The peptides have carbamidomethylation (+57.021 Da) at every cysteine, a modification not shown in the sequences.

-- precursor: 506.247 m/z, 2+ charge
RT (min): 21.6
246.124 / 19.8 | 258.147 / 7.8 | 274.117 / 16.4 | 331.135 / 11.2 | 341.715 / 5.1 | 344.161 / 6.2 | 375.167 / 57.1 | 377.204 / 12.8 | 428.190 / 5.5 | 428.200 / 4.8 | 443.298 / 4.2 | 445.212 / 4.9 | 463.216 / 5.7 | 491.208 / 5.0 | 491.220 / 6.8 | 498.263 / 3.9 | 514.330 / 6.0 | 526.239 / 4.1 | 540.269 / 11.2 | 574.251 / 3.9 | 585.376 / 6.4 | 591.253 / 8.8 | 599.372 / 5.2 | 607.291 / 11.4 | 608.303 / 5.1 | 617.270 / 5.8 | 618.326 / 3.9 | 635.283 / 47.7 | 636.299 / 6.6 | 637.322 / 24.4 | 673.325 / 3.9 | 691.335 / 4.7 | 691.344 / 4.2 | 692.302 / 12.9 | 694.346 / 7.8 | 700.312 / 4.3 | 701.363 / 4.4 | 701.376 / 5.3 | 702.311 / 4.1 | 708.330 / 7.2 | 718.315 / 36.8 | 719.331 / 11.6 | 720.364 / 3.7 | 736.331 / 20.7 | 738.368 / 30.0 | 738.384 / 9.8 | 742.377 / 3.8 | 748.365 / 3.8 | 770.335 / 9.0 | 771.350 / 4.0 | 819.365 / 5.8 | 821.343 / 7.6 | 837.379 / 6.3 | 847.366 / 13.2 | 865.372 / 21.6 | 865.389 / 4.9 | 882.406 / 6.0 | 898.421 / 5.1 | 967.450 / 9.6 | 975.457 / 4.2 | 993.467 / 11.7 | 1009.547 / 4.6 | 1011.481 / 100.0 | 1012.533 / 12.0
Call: unidentified

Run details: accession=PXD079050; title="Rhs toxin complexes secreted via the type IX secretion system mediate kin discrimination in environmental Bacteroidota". Material from Chryseobacterium nematophagum was analysed. Sample details: material: culture supernatant (secreted proteins); time: overnight culture; extract: TCA precipitation. Proteolysis: trypsin. These spectra were measured on timsTOF HT.